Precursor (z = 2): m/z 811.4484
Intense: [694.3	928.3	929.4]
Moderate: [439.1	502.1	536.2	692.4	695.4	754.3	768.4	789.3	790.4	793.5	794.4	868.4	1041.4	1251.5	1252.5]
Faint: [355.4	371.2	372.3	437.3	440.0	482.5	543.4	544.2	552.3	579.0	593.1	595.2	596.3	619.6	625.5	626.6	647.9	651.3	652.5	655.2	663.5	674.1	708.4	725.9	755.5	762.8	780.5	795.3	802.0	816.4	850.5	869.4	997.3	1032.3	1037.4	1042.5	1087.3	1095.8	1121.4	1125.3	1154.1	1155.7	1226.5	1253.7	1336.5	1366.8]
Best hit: VGVDPLIIPTDYWK(+6.02)
Certainty: 40%
Not ruled out: none close
Assigned peaks: b(4) at 371.2; y(3) at 502.1; y(10)^2 at 626.6; b(7) at 694.3; b(7)+i at 695.4; b(8)-H2O at 789.3; y(7) at 928.3; y(7)+i at 929.4; y(8) at 1041.4; y(8)+i at 1042.5; y(10) at 1251.5

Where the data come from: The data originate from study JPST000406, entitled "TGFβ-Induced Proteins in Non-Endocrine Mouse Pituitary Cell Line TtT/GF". This sample is of Mus musculus origin. Sample details: strain: TtT/GF; material: cultured cells; silac mix: vehicle (light) and TGFβ (heavy); fraction: fraction 2. Enzymatic digestion was performed using trypsin. Instrument: LTQ Orbitrap. The fragment scans are low resolution (about ±0.5 m/z).